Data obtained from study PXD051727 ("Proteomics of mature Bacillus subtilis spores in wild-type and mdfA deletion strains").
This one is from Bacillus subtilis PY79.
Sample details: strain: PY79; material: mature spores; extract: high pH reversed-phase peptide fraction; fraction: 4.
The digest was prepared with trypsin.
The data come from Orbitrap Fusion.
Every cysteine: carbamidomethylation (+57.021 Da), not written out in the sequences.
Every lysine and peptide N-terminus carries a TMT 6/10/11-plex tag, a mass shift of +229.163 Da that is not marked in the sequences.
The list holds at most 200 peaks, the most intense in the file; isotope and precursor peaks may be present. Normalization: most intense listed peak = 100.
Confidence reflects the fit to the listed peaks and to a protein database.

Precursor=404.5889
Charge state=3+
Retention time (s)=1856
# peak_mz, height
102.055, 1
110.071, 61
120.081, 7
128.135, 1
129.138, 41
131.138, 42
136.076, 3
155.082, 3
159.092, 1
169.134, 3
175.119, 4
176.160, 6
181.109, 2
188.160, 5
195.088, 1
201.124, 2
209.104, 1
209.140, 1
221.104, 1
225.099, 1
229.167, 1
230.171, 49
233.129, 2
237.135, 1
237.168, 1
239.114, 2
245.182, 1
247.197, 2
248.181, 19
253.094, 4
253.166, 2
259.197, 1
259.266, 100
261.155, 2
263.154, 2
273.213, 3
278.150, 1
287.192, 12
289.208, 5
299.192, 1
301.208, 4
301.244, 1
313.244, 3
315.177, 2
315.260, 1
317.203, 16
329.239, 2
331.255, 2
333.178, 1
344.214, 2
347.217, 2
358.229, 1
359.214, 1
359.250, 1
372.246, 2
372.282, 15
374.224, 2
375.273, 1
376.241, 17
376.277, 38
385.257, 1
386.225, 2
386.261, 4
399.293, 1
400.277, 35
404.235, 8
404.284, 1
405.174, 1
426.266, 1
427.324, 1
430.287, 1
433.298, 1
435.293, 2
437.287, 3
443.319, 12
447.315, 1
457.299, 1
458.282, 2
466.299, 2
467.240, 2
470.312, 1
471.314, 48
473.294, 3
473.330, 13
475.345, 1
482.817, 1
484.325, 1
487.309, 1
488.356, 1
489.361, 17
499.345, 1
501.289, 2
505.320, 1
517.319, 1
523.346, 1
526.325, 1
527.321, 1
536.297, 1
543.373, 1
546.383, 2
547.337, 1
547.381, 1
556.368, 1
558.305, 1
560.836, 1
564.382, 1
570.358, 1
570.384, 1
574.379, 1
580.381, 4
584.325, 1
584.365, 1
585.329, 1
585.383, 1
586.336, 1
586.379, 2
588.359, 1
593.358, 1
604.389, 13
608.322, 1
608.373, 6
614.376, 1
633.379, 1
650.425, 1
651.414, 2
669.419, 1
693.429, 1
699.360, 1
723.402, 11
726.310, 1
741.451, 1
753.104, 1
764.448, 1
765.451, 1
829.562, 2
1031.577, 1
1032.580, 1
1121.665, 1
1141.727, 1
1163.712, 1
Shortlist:
* GLAHN[Deamidated]IK - 0.99
Error: +0.8 ppm; Intensity explained: 56%; Cleavages seen: 6 of 6; Taxon: Bacillus subtilis; Observed mass: 1210.745 Da
Fragment annotation:
110.071,immonium H
128.135,reporter ion
129.138,reporter ion
131.138,reporter ion
181.109,int. AH-CO
209.104,int. AH
225.099,int. HN[Deamidated]-CO
230.171,tag ion
245.182,y2^2
253.094,int. HN[Deamidated]
259.197,a1
287.192,b1
359.250,y1-NH3
372.282,a2
376.277,y1
400.277,b2
443.319,a3
471.314,b3
489.361,y2
580.381,a4
586.379,y3-H2O
604.389,y3
608.373,b4
723.402,b5
741.451,y4